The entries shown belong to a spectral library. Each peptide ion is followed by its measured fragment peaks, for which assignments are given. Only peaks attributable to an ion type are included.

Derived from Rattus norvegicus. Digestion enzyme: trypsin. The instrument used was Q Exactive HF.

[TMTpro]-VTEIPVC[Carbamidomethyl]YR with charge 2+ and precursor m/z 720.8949
136.076 4 imm. Y
175.119 14 y1+
305.215 12 cleaved tag
376.288 5 a1+
404.283 8 b1+
481.187 5 y3-NH3+
634.372 16 b3+
677.308 9 y5-NH3+
694.335 13 y5+
747.458 18 b4+
936.460 3 y7+
943.579 3 b6+
1037.509 17 y8+
1440.785 100 p+
Reliability: confident, 99%

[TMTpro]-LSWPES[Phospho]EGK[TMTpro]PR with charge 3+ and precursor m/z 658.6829
158.092 6 y1-NH3+
159.092 7 imm. W
175.119 35 y1+
272.171 20 y2+
305.214 23 cleaved tag
381.251 10 y4++
418.298 23 b1+
445.771 7 y5++
480.281 5 y6-H3PO4++
505.329 22 b2+
626.023 81 p-H3PO4+++
663.413 8 a3+
673.398 9 b3-H2O+
691.410 23 b3+
1185.652 100 y8-H3PO4+
1371.732 10 y9-H3PO4+
1458.768 29 y10-H3PO4+
Reliability: confident, 99%

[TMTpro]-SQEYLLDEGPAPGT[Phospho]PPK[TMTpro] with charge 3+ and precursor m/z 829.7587
136.075 16 imm. Y
155.081 14 int(GP)
169.097 5 int(PA)
226.118 7 int(GPA)
245.076 5 int(DE)
305.214 16 cleaved tag
336.095 18 int(PGT[Phospho])
451.319 24 y1+
520.305 5 b2+
548.372 57 y2+
645.424 100 y3+
649.347 22 b3+
728.461 44 y4-H3PO4+
784.417 4 a4+
785.482 9 y5-H3PO4+
812.411 44 b4+
882.535 21 y6-H3PO4+
897.498 4 a5+
925.494 41 b5+
980.512 27 y6+
1038.578 20 b6+
1153.605 24 b7+
1282.647 14 b8+
1321.661 7 b9-H2O+
1339.671 23 b9+
1479.766 5 a11+
1507.758 7 b11+
Reliability: confident, 99%

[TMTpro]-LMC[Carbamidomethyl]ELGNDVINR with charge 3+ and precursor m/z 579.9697
158.092 2 y1-NH3+
172.072 2 int(GN)
175.119 14 y1+
230.077 3 int(ND)
262.086 2 int(C[Carbamidomethyl]E-CO)
272.135 9 y2-NH3+
287.099 9 int(GND)
289.162 9 y2+
290.080 9 int(C[Carbamidomethyl]E)
305.214 7 cleaved tag
329.146 3 int(NDV)
385.219 5 y3-NH3+
386.167 5 int(GNDV)
390.303 8 a1+
400.183 2 int(LGND)
402.246 23 y3+
418.298 54 b1+
521.344 4 a2+
549.339 63 b2+
616.342 20 y5+
681.375 8 a3+
709.369 34 b3+
713.357 4 y6-NH3+
730.384 23 y6+
769.395 2 y7-H2O+
770.379 21 y7-NH3+
787.405 100 y7+
810.417 20 a4+
838.411 79 b4+
883.463 6 y8-NH3+
900.489 26 y8+
951.496 5 b5+
1008.519 3 b6+
1011.521 2 y9-H2O+
1012.508 3 y9-NH3+
1029.531 8 y9+
Reliability: confident, 99%

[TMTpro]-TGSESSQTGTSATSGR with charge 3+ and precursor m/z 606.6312
112.087 14 imm. R-NH3
158.092 6 y1-NH3+
159.076 10 int(TG)
175.119 25 y1+
216.098 14 int(SQ)
232.140 6 y2+
305.214 10 cleaved tag
319.172 13 y3+
406.262 9 b1+
420.219 25 y4+
463.282 18 b2+
474.230 7 y5-NH3+
491.257 29 y5+
522.320 6 a3+
532.305 26 b3-H2O+
550.315 50 b3+
578.288 53 y6+
651.361 15 a4+
679.360 87 b4+
718.346 22 y8-H2O+
736.357 100 y8+
738.395 9 a5+
748.379 36 b5-H2O+
766.389 53 b5+
819.393 24 y9-H2O+
825.425 10 a6+
835.410 29 b6-H2O+
837.405 85 y9+
853.420 30 b6+
947.453 12 y10-H2O+
948.439 11 y10-NH3+
965.464 13 y10+
981.479 15 b7+
Reliability: confident, 99%